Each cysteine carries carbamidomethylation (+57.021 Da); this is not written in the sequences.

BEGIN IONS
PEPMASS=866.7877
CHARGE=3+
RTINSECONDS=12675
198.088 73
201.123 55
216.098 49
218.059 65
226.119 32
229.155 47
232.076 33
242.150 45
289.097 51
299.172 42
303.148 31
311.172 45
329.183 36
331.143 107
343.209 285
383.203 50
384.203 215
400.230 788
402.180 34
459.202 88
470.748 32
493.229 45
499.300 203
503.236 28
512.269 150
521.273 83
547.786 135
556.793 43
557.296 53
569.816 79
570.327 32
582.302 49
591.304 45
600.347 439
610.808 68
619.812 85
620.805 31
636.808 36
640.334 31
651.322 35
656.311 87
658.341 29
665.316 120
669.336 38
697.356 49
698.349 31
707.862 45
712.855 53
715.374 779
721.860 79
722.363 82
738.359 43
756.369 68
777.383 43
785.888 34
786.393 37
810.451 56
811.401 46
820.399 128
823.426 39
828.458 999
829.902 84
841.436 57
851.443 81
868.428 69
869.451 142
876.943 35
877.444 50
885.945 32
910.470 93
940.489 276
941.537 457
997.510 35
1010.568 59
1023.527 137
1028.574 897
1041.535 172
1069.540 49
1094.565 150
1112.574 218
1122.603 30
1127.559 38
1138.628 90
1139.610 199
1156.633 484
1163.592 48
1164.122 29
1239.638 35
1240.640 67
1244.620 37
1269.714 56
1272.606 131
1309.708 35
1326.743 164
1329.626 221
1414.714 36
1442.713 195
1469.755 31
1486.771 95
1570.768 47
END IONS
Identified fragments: 201.123 [int(SL)], 218.059 [int(CG)], 226.119 [int(GPA)], 232.076 [int(AC)], 242.150 [int(LQ)], 289.097 [int(ACG)], 299.172 [int(GLQ)], 331.143 [int(CGL)], 343.209 [y3], 383.203 [y4-NH3], 384.203 [b3], 400.230 [y4], 402.180 [int(ACGL)], 459.202 [int(CGLQ)], 470.748 [b9++], 512.269 [b10-H2O++], 521.273 [b10++], 547.786 [b11-H2O++], 556.793 [b11++], 557.296 [int(PTSSLA)], 569.816 [y11-H2O++], 582.302 [b5], 636.808 [b12++], 651.322 [b6-H2O], 656.311 [b13-H2O++], 665.316 [b13++], 669.336 [b6], 712.855 [b14-H2O++], 721.860 [b14++], 722.363 [b14++ iso1], 738.359 [b7-H2O], 756.369 [b7], 785.888 [b15++], 786.393 [b15++ iso1], 851.443 [b8-H2O], 869.451 [b8], 940.489 [b9], 1010.568 [y10-H2O], 1023.527 [b10-H2O], 1028.574 [y10], 1041.535 [b10], 1094.565 [b11-H2O], 1112.574 [b11], 1138.628 [y11-H2O], 1139.610 [y11-NH3], 1156.633 [y11], 1269.714 [y12], 1272.606 [b12], 1309.708 [y13-NH3], 1326.743 [y13], 1329.626 [b13], 1414.714 [a14], 1442.713 [b14], 1469.755 [y14-NH3], 1486.771 [y14], 1570.768 [b15]
Leading candidate: VFHPTSSLATACGLQTLIDVSGPAR
Confidence: 90%
Alternatives: VFHPTSSLATACGLQTLIDSVGPAR [10%]
The peaks leave doubt about the order of one residue pair.
Mass error: +5.4 ppm; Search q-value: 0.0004; Neutral mass: 2597.341 Da

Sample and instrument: Peptides were generated by digestion with trypsin. Precursors were fragmented using HCD; instrument: Q Exactive.